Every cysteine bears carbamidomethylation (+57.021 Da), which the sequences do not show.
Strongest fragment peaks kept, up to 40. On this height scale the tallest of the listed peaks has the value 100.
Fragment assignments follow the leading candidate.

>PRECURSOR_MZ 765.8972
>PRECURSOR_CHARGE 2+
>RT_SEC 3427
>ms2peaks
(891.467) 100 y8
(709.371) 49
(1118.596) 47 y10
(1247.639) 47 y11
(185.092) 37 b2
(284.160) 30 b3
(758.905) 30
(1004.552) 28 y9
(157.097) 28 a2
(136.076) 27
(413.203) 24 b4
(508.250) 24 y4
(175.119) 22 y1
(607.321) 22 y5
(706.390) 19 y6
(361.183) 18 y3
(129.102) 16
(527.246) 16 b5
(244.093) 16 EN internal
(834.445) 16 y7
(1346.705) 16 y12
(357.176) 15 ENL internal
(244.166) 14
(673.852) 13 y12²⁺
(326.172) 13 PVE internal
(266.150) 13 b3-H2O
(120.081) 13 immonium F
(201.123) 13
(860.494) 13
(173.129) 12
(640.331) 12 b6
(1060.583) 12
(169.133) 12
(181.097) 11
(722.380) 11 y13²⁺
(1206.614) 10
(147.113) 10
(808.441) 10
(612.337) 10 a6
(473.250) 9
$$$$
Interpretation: SPVENLGQVVFGER (confidence 99%)
Mods: none; Molecular formula: C67H107N19O22; Precursor mass error: -2.6 ppm; Intensity explained: 71%; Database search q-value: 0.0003; From protein: Transmembrane 9 superfamily member (PSYICH_LOCUS4068, A0A9P0CN25); Residues the ladder does not order: G12-E13

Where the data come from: This sample is of Psylliodes chrysocephalus origin. Sample details: material: whole body, adult females (pool of 4). Digestion of the proteins employed trypsin. Instrument = Q Exactive; fragmentation = HCD.